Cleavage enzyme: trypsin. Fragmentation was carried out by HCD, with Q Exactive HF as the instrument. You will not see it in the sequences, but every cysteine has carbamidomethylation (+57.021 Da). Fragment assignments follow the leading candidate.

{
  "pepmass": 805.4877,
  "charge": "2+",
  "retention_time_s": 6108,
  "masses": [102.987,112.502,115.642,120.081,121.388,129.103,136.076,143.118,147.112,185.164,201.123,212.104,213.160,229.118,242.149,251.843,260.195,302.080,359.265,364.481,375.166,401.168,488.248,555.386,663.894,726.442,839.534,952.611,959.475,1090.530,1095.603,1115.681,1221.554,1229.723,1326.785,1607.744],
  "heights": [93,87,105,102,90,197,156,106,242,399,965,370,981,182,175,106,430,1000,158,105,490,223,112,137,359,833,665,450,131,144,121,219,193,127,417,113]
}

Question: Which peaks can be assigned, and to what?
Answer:
147.112,y1 +K
260.195,y2 +L
359.265,y3 +V
555.386,y5 +PV
839.534,y8 +LGN
952.611,y9 +L
1115.681,y10 +Y
1229.723,y11 +N
1326.785,y12 +P
663.894,y12 2+
213.160,b2 +VL
129.103,y1-H2O
185.164,a2
212.104,internal PN
375.166,internal PNY
488.248,internal PNYL
136.076,Y immonium

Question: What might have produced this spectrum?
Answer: VLAPNYLLGNPVVLK
Match confidence: near certain

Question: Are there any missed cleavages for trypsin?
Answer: No.

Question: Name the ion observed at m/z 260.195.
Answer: m/z 260.195 is identified as y2, representing the last 2 residues (LK), charge 1+.

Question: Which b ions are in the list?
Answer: b2.